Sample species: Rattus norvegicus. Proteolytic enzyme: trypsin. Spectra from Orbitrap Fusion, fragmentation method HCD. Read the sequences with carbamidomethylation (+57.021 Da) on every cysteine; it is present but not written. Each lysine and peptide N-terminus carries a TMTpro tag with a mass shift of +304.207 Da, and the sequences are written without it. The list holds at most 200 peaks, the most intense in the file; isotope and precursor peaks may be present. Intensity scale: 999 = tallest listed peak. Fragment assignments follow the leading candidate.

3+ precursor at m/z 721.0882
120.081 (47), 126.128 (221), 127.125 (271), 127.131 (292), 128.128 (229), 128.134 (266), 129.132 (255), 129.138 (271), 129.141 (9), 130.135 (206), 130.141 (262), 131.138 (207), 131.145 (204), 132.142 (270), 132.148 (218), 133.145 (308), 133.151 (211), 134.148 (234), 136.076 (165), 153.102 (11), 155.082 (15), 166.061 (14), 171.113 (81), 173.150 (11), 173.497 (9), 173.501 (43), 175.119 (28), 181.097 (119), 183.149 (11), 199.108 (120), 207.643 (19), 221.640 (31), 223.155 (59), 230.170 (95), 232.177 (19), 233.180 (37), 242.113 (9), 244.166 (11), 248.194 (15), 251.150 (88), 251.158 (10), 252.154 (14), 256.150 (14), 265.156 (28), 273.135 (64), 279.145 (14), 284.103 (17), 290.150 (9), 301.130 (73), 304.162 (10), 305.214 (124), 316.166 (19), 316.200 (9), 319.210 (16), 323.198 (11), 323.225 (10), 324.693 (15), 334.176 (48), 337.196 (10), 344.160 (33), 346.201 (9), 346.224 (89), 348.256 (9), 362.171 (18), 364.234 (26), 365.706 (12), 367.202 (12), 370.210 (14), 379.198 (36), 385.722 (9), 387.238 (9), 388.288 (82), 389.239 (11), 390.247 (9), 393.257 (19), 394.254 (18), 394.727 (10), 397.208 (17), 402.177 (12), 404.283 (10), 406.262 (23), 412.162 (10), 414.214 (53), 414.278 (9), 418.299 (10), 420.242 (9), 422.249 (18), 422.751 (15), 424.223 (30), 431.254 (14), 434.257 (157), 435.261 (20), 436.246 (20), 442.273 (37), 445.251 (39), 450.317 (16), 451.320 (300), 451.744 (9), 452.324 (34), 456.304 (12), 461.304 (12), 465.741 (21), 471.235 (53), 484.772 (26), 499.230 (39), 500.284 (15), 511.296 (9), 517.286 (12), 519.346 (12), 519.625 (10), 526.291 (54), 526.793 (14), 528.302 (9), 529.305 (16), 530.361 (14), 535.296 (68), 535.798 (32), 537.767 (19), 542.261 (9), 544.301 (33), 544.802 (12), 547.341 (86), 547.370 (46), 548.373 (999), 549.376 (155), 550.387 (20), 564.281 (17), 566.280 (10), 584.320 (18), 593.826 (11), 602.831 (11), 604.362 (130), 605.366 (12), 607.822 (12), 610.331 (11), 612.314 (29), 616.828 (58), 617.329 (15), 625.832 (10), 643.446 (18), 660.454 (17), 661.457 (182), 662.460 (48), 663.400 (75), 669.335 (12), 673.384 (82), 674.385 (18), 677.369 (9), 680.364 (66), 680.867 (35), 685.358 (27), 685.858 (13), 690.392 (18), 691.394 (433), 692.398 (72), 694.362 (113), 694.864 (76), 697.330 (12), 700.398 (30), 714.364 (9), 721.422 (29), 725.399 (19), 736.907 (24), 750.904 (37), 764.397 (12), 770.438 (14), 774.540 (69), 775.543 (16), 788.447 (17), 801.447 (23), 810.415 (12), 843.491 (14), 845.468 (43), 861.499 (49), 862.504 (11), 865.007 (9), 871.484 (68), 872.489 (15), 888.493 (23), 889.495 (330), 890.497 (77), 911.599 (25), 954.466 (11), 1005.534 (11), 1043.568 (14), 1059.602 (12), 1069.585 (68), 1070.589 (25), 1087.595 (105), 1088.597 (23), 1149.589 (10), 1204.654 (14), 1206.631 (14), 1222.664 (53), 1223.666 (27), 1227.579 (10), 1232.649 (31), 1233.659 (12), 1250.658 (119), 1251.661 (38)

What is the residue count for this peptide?
14 residues long.

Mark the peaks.
reporter ion (126.128), reporter ion (127.125), reporter ion (127.131), reporter ion (128.128), reporter ion (128.134), reporter ion (129.132), reporter ion (129.138), reporter ion (129.141), reporter ion (130.135), reporter ion (130.141), reporter ion (131.138), reporter ion (131.145), reporter ion (132.142), reporter ion (132.148), reporter ion (133.145), reporter ion (133.151), reporter ion (134.148), Imm-Y (136.076), internal LG (171.113), internal PT-H2O (181.097), internal PT (199.108), internal HL-CO (223.155), internal GSP (242.113), internal HL (251.150), internal HL iso1 (252.154), internal YH-CO (273.135), internal YH (301.130), tag ion (305.214), internal PTY-H2O (344.160), internal PTY (362.171), internal HLL (364.234), internal PTPT (397.208), internal TYH (402.177), a1+ (406.262), internal YHL (414.214), b1+ (434.257), b1+ iso1 (435.261), y1+ (451.320), y1+ iso1 (452.324), y5++ (456.304), internal PTYH (499.230), a2+ (519.346), y2-H2O+ (530.361), b2+ (547.341), y2+ (548.373), y2+ iso1 (549.376), b3+ (604.362), b3+ iso1 (605.366), internal PTYHL (612.314), y3-H2O+ (643.446), y3+ (661.457), y3+ iso1 (662.460), a4+ (663.400), b4-H2O+ (673.384), b4-H2O+ iso1 (674.385), b10-H2O++ (685.358), b10-H2O++ iso1 (685.858), b4+ (691.394), b4+ iso1 (692.398), b10++ (694.362), b10++ iso1 (694.864), internal PTPTYH (697.330), internal PTYHLL (725.399), b11++ (750.904), b5-H2O+ (770.438), y4+ (774.540), y4+ iso1 (775.543), b5+ (788.447), a6+ (861.499), a6+ iso1 (862.504), b6-H2O+ (871.484), b6-H2O+ iso1 (872.489), b6+ (889.495), b6+ iso1 (890.497), y5+ (911.599), a8+ (1059.602), b8-H2O+ (1069.585), b8-H2O+ iso1 (1070.589), b8+ (1087.595), b8+ iso1 (1088.597), a9+ (1222.664), a9+ iso1 (1223.666), b9-H2O+ (1232.649), b9-H2O+ iso1 (1233.659), b9+ (1250.658), b9+ iso1 (1251.661)

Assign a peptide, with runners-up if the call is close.
ELGSPTPTYHLLPK
Assignment confidence: confident